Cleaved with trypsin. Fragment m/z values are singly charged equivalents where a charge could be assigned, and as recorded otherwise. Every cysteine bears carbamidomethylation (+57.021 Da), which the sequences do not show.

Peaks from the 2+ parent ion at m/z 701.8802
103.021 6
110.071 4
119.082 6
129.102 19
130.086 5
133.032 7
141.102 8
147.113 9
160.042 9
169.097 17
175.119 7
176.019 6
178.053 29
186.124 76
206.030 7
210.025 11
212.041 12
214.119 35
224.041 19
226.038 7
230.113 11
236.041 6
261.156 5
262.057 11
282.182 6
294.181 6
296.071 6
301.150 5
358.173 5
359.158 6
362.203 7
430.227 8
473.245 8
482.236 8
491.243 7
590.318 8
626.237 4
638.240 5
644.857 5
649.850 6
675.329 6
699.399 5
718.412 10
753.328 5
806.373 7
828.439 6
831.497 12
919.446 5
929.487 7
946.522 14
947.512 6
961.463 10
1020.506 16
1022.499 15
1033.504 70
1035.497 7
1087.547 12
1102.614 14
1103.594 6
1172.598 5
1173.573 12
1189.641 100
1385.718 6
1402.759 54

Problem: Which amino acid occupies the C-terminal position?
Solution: The residue is lysine (K).

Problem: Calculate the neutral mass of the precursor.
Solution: Computed: 1401.746 Da. Method: (m/z − 1.00728) × 2.

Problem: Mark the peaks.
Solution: y11+ (1189.641) | a2+ (186.124) | prec+ (1402.759) | b2+ (214.119) | y1-H2O+ (129.102) | y10+ (1102.614) | y8+ (946.522) | y7+ (831.497) | y6+ (718.412) | y1+ (147.113) | y5+ (590.318) | y8-NH3+ (929.487) | y4+ (491.243) | y3+ (362.203) | internal SGVD (359.158) | y1-NH3+ (130.086) | y11-NH3+ (1172.598) | b4+ (358.173) | y12++ (644.857) | y2+ (261.156) | b3+ (301.150)

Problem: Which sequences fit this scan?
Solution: NVSGVDIKVETNK (0.99)